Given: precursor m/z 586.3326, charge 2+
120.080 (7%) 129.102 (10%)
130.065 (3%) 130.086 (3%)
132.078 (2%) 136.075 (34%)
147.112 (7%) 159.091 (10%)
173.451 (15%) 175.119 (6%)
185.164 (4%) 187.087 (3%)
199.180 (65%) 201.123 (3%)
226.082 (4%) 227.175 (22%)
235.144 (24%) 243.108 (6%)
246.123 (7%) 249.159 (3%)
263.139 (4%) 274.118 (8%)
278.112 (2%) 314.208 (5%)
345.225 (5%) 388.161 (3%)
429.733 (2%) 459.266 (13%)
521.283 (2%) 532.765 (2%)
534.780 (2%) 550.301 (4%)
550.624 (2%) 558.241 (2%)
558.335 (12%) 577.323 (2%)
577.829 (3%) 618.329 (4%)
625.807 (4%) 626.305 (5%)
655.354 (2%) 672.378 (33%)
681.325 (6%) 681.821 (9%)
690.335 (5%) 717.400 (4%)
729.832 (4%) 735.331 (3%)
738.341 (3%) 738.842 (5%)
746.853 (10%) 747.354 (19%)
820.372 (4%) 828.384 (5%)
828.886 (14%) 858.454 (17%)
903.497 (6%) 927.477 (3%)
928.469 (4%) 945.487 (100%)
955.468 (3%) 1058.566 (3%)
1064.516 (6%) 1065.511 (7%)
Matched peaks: y8 = 945.487 | a2 = 199.180 | y6 = 672.378 | b2 = 227.175 | y7 = 858.454 | y4 = 459.266 | y5 = 558.335 | W immonium = 159.091 | SW internal = 274.118 | SW-CO internal = 246.123 | y1 = 175.119 | b3 = 314.208 | y3 = 345.225 | y8-NH3 = 928.469 | SWN internal = 388.161 | IS internal = 201.123 | y9 = 1058.566 | y8-H2O = 927.477 | parent-H2O++ isotope = 577.829 | y7++ = 429.733 | y6-NH3 = 655.354 | parent-H2O++ = 577.323
Ranking: {"LISWNVNGLR": 0.99}
Error: -0.3 ppm; Bond coverage: 8 of 9; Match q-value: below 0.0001

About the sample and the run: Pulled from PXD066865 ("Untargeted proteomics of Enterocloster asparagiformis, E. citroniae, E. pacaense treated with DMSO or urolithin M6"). Conditions of this sample: material: cell lysate; treatment: vehicle (DMSO); time: 4 h. The digest was prepared with trypsin. Instrument | Orbitrap Fusion.